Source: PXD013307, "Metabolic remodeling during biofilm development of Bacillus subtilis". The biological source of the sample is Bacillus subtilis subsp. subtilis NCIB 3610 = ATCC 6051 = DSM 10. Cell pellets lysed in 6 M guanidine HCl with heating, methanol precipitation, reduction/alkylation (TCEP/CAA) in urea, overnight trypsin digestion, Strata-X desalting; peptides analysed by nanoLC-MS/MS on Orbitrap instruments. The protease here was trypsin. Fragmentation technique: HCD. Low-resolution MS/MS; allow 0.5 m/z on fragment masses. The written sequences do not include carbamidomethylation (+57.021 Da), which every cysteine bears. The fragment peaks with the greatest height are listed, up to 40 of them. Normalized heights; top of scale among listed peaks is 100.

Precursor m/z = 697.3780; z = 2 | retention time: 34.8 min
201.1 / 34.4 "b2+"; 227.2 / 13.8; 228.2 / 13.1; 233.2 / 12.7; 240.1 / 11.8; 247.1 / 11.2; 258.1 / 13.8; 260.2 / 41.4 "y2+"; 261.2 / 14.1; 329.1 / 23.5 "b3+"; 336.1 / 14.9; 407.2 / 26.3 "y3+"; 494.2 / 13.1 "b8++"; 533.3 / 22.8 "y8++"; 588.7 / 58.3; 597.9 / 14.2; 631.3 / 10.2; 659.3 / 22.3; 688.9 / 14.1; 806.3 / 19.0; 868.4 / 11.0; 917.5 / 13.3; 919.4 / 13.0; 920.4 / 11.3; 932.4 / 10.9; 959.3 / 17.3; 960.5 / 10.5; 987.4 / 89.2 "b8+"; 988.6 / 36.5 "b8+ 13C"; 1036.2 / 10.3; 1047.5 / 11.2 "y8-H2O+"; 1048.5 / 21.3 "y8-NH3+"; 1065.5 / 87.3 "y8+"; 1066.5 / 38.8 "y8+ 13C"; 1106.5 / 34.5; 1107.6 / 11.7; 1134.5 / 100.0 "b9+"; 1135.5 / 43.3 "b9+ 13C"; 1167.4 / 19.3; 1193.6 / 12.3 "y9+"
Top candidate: AEQPIRYEFIK (prob. 90%)
Bonds covered: 4 of 10 | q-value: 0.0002 | Taxon: Bacillus subtilis | Precursor neutral mass: 1392.741 Da